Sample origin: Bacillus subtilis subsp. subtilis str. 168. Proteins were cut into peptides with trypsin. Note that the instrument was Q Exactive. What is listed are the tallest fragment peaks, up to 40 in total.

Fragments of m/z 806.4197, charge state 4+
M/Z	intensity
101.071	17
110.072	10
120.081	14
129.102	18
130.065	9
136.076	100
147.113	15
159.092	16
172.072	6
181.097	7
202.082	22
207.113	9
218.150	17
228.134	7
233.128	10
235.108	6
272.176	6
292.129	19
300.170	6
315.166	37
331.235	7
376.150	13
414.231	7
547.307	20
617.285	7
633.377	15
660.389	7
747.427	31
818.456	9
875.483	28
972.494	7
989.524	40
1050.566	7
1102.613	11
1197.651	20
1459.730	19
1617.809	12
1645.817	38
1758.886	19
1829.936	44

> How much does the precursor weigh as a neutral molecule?
Mass (neutral) 3221.650 Da, computed as (m/z − 1.00728) × 4.

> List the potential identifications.
PYDLNINEHHILWIAYQLNGASISEIAK
Assignment confidence: very strong

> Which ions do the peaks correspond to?
147.11 -> y1, 218.15 -> y2, 331.24 -> y3, 547.31 -> y5, 660.39 -> y6, 747.43 -> y7, 818.46 -> y8, 875.48 -> y9, 989.52 -> y10, 1102.61 -> y11, 376.15 -> b3, 617.29 -> b10++, 1459.73 -> b12, 1645.82 -> b13, 1758.89 -> b14, 1829.94 -> b15, 129.10 -> y1-H2O, 972.49 -> y10-NH3, 233.13 -> a2, 1617.81 -> a13, 172.07 -> NG internal, 207.11 -> AY-CO internal, 228.13 -> LN internal, 235.11 -> AY internal, 272.18 -> LW-CO internal, 292.13 -> YQ internal, 300.17 -> LW internal, 101.07 -> immonium Q, 110.07 -> immonium H, 136.08 -> immonium Y, 159.09 -> immonium W

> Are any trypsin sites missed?
None were missed.